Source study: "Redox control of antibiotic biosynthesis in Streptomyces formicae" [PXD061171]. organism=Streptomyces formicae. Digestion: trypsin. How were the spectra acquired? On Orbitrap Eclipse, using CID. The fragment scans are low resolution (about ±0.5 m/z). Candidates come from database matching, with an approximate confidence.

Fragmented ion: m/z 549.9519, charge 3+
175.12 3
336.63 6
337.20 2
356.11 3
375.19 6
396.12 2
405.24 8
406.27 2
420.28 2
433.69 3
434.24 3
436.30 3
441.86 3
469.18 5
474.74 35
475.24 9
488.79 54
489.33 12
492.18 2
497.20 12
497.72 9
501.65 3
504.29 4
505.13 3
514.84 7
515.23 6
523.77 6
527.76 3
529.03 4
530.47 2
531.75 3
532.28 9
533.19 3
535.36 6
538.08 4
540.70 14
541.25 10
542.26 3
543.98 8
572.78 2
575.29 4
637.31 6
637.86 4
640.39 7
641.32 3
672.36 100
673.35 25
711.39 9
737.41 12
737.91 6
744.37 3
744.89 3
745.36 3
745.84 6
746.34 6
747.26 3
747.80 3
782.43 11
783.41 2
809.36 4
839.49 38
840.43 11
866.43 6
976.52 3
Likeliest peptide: [+304.2071]-TYAAAGHPAEAER
Estimated confidence: confident, 99%
Mods: a TMTpro tag on the N-terminus | Elemental formula: C65[13C]7H111N19[15N]2O23 | Monoisotopic mass: 1646.8337 Da | Cleavages seen: 10 of 12 | Taxon: Streptomyces formicae | Observed mass: 1646.834 Da
Peak labels:
ion	m/z
y1	175.12
y3	375.19
y4	504.29
y5	575.29
y6	672.36
y7	809.36
y7²⁺	405.24
y8	866.43
y8²⁺	433.69
y11²⁺	540.70
b3	640.39
b4	711.39
b5	782.43
b6	839.49
b6²⁺	420.28
b7	976.52
b7²⁺	488.79
b9²⁺	572.78
b10²⁺	637.31
b12²⁺	737.41
a2	541.25
precursor-H2O³⁺	543.98
b3 13C	641.32
y6 13C	673.35
b5 13C	783.41
b6 13C	840.43